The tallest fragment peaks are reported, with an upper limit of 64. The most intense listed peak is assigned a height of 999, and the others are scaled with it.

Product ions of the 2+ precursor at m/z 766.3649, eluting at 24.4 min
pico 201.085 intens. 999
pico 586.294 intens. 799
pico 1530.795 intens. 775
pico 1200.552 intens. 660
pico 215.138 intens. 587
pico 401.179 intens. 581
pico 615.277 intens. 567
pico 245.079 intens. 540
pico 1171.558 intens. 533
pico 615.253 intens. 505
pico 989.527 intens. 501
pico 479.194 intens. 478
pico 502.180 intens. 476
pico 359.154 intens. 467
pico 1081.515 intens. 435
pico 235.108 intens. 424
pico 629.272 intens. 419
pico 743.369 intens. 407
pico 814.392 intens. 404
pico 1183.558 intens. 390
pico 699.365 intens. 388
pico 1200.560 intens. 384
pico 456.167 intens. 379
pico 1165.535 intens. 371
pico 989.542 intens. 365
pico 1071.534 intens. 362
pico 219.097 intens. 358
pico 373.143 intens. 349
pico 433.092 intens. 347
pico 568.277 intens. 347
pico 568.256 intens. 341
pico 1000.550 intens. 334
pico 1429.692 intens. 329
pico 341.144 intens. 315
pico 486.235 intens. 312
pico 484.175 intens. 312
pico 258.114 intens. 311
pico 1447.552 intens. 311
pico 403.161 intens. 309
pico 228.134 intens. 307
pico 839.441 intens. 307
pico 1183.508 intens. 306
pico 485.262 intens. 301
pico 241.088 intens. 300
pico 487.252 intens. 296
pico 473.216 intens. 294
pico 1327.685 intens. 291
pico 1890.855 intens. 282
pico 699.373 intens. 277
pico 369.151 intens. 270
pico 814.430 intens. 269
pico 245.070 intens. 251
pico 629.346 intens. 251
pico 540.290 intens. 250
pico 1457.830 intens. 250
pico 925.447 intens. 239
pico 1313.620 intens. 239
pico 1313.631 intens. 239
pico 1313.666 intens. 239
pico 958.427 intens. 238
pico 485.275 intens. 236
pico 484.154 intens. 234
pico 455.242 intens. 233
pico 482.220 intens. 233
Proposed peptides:
* INSDGVLDEQELEA	near certain
Elemental formula: C63H102N16O28 | Theoretical neutral mass: 1530.7049 Da | Error: +6.7 ppm | Bonds covered: 4 of 13 | Protein: Nucleobindin-1 (NUCB1, Q02818) | Location: 254-267 | Protein's organism: Homo sapiens | Observed mass: 1530.715 Da
Assigned peaks:
pico 201.085 intens. 999 <y2-H2O+>
pico 586.294 intens. 799 <?>
pico 1530.795 intens. 775 <?>
pico 1200.552 intens. 660 <?>
pico 215.138 intens. 587 <?>
pico 401.179 intens. 581 <?>
pico 615.277 intens. 567 <?>
pico 245.079 intens. 540 <?>
pico 1171.558 intens. 533 <?>
pico 615.253 intens. 505 <?>
pico 989.527 intens. 501 <?>
pico 479.194 intens. 478 <?>
pico 502.180 intens. 476 <internal-DEQE>
pico 359.154 intens. 467 <internal-SDGV>
pico 1081.515 intens. 435 <?>
pico 235.108 intens. 424 <?>
pico 629.272 intens. 419 <?>
pico 743.369 intens. 407 <?>
pico 814.392 intens. 404 <b8+>
pico 1183.558 intens. 390 <?>
pico 699.365 intens. 388 <b7+>
pico 1200.560 intens. 384 <?>
pico 456.167 intens. 379 <?>
pico 1165.535 intens. 371 <?>
pico 989.542 intens. 365 <?>
pico 1071.534 intens. 362 <?>
pico 219.097 intens. 358 <y2+>
pico 373.143 intens. 349 <?>
pico 433.092 intens. 347 <?>
pico 568.277 intens. 347 <b6-H2O+>
pico 568.256 intens. 341 <?>
pico 1000.550 intens. 334 <?>
pico 1429.692 intens. 329 <?>
pico 341.144 intens. 315 <?>
pico 486.235 intens. 312 <?>
pico 484.175 intens. 312 <?>
pico 258.114 intens. 311 <?>
pico 1447.552 intens. 311 <?>
pico 403.161 intens. 309 <?>
pico 228.134 intens. 307 <b2+>
pico 839.441 intens. 307 <?>
pico 1183.508 intens. 306 <b11-NH3+>
pico 485.262 intens. 301 <?>
pico 241.088 intens. 300 <?>
pico 487.252 intens. 296 <?>
pico 473.216 intens. 294 <?>
pico 1327.685 intens. 291 <?>
pico 1890.855 intens. 282 <?>
pico 699.373 intens. 277 <?>
pico 369.151 intens. 270 <?>
pico 814.430 intens. 269 <?>
pico 245.070 intens. 251 <?>
pico 629.346 intens. 251 <?>
pico 540.290 intens. 250 <?>
pico 1457.830 intens. 250 <?>
pico 925.447 intens. 239 <?>
pico 1313.620 intens. 239 <b12+>
pico 1313.631 intens. 239 <?>
pico 1313.666 intens. 239 <?>
pico 958.427 intens. 238 <?>
pico 485.275 intens. 236 <?>
pico 484.154 intens. 234 <?>
pico 455.242 intens. 233 <?>
pico 482.220 intens. 233 <?>

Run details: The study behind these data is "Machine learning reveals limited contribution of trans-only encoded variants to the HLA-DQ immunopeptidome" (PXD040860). Sample origin: Homo sapiens. Experimental condition: run type: fraction series; strain: IHW09063; material: HLA-homozygous B lymphoblastoid cells; medium: RPMI with 15% fetal bovine serum and sodium pyruvate; extract: HLA-DQ-bound peptides (SPVL3 antibody affinity eluate); fraction: RP-HPLC fraction 21. Undigested sample; no protease applied. Instrument | TripleTOF 5600.